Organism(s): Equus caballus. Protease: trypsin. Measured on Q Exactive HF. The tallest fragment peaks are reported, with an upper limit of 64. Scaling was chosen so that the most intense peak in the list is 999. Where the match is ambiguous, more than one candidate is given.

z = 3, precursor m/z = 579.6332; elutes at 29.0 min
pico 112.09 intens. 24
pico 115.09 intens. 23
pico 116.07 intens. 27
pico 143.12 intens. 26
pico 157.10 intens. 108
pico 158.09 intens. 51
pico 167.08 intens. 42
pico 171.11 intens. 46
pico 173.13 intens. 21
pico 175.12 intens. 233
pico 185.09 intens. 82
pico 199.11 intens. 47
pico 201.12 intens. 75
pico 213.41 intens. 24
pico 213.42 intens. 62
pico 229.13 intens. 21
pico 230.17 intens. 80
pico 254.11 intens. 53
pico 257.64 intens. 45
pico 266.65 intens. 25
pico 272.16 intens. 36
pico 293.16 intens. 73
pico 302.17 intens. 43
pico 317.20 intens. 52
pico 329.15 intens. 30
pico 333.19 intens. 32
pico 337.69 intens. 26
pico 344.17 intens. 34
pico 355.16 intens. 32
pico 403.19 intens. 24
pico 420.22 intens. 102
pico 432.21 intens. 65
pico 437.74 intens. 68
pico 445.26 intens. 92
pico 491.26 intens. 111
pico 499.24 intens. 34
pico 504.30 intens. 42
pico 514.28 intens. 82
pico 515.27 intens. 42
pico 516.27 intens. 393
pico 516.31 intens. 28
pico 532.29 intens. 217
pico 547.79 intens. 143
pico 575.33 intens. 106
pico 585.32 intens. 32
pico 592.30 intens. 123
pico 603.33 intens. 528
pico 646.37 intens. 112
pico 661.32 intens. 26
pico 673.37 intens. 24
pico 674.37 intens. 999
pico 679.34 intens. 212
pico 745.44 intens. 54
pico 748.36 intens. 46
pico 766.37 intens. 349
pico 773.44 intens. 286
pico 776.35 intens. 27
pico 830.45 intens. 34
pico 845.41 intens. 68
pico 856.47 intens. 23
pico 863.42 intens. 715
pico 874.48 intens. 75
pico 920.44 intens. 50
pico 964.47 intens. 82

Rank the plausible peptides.
[TMT6plex]-SQSAAVTPSSTASSAR, probability 0.99

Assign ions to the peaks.
y1 (175.12), y3 (333.19), y4 (420.22), y5 (491.26), y6 (592.30), y7 (679.34), y8 (766.37), y9 (863.42), y9²⁺ (432.21), y10 (964.47), b1 (317.20), b2 (445.26), b3 (532.29), b4 (603.33), b5 (674.37), b6 (773.44), b7 (874.48), y1-NH3 (158.09), y2-NH3 (229.13), y4-NH3 (403.19), y7-H2O (661.32), y8-H2O (748.36), y9-H2O (845.41), b3-H2O (514.28), b3-NH3 (515.27), b4-H2O (585.32), b7-H2O (856.47), a3 (504.30), a4 (575.33), a5 (646.37), a6 (745.44), int(AV-CO) (143.12), int(PS-CO) (157.10), int(PS-H2O) (167.08), int(AV) (171.11), int(VT-CO) (173.13), int(PS) (185.09), int(TP) (199.11), int(VT) (201.12), int(AVT) (272.16), imm R-NH3 (112.09), intact tag (230.17)

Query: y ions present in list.
y1, y3, y4, y5, y6, y7, y8, y9 and y10.

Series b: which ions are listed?
b1, b2, b3, b4, b5, b6 and b7.

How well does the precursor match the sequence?
m/z calculated: 579.6374. Resulting error: -7.2 ppm.